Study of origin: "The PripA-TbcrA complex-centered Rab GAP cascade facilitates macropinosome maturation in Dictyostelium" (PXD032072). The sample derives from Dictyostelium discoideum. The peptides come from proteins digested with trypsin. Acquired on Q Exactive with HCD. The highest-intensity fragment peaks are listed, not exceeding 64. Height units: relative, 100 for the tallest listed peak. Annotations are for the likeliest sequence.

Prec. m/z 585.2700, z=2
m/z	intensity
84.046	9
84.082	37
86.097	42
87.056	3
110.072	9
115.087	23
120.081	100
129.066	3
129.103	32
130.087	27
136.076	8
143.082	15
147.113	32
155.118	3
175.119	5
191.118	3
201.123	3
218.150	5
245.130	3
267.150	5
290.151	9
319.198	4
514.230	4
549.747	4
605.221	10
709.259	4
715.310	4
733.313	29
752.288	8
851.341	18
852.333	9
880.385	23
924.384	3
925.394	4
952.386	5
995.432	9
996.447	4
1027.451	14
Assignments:
y1 +K 147.113
y2 +A 218.150
y3 +T 319.198
y7 733.313
y8 +F 880.385
y9 +F 1027.451
y9++ 514.230
y10++ +A 549.747
b2 +AA 143.082
b3 +F 290.151
b8 851.341
b9 +T 952.386
y1-H2O 129.103
y1-NH3 130.087
y2-NH3 201.123
y7-H2O 715.310
a2 115.087
a9 924.384
immonium K-NH3 84.082
immonium F 120.081
immonium Y 136.076
Shortlist:
* AAFFGGYDTAK and a sodium ion in place of a proton (+21.982 Da), position not fixed by the fragments: 90%
Protein: Mitochondrial substrate carrier family protein ancA (ancA, O97470) | Position in protein: 191-201 | Neutral mass: 1168.525 Da